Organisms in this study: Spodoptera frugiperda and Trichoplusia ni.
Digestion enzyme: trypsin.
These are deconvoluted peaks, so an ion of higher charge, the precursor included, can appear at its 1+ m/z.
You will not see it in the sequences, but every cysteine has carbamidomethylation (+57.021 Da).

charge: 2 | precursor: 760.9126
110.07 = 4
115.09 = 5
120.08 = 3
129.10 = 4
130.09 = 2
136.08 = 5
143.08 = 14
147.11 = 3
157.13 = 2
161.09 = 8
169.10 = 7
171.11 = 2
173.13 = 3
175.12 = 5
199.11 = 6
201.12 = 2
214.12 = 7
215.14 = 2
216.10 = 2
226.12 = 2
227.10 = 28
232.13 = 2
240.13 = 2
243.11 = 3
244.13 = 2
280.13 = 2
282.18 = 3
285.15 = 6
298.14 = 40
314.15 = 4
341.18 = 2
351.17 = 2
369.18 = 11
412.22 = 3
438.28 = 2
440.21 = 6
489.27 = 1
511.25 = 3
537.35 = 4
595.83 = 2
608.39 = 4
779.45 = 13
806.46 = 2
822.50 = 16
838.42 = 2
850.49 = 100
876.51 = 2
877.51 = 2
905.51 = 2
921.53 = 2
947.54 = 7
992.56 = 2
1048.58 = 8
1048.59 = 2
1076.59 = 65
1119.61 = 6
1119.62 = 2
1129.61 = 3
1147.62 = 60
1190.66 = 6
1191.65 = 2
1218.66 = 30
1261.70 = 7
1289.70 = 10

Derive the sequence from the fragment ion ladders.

For precursor m/z 760.9126 and charge 2+: neutral mass 1519.811 Da.

Start at 1.007 (a proton) and follow the b series from the N-terminus:
b? 438.28: +437.27 = an unread stretch
b? 537.35: +99.07 = V
b? 608.39: +71.04 = A
b? 779.45: +171.06 = a gap that fits G + N (order open)
b? 850.49: +71.04 = A
b? 947.54: +97.05 = P
b? 1076.59: +129.05 = E
b? 1147.62: +71.03 = A
b? 1218.66: +71.04 = A
b? 1289.70: +71.04 = A
Step from the last b ion to MH+ less water: 213.11 = a gap that fits G + R, or N + V (order open)

Combined: {437.27}VA{171.06}APEAAA{213.11}. These steps give only the mass of each gap.

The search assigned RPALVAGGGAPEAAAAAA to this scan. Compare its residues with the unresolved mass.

RPAL weighs 437.275, for the gap of 437.27.
GGG weighs 171.064, for the gap of 171.06.
AAA weighs 213.111, for the gap of 213.11.
Calculated mass 1519.811 Da; observed 1519.811 Da.

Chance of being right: 0.99
What each peak is: 850.49 is b10 | 1076.59 is b12 | 1147.62 is b13 | 298.14 is APE internal | 1218.66 is b14 | 227.10 is PE internal | 822.50 is a10 | 143.08 is y2-H2O | 779.45 is b9 | 369.18 is APEA internal | 1289.70 is b15 | 161.09 is y2 | 214.12 is y3-H2O | 169.10 is PA internal | 947.54 is b11 | 1261.70 is a15 | 199.11 is PE-CO internal | 1190.66 is a14 | 440.21 is PEAAA internal | 537.35 is b5 | 608.39 is b6 | 1129.61 is b13-H2O | 511.25 is PEAAAA internal | 282.18 is PAL internal | 243.11 is AGGG internal | 1119.62 is a13 | 1048.59 is a12 | 232.13 is y3 | 280.13 is APE-H2O internal | 438.28 is b4 | 226.12 is GAP internal | 171.11 is VA internal